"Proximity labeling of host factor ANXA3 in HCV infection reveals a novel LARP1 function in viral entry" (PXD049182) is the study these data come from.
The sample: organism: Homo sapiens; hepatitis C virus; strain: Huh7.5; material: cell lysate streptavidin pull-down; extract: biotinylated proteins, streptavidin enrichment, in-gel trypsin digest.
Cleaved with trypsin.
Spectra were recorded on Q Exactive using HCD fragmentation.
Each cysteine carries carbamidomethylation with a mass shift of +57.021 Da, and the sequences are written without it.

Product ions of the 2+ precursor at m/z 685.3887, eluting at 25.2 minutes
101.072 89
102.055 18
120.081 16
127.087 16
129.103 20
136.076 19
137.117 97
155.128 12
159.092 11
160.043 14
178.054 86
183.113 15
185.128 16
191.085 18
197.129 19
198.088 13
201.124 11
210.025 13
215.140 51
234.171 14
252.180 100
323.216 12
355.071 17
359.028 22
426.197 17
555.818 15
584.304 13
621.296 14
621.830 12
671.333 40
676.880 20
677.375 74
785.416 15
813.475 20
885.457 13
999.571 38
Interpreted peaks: 155.128: y1 +K(+8.01), 252.180: y2 +P, 323.216: y3 +A, 677.375: y6 +PQE, 813.475: y7 +K(+8.01), 999.571: y9 +SV, 137.117: y1-H2O, 234.171: y2-H2O, 555.818: y10-NH3(2+), 102.055: a1, 215.140: a2, 676.880: parent-NH3(2+), 426.197: int. PQEA, 101.072: imm. Q
Assignment: ELQSVK(+8.01)PQEAPK(+8.01) - 99%
Theoretical neutral mass: 1368.7584 Da
Precursor mass error: +3.3 ppm
Intensity explained: 57%
Protein match: G-patch domain and KOW motifs-containing protein (GPKOW, Q92917)
Position in protein: 56-67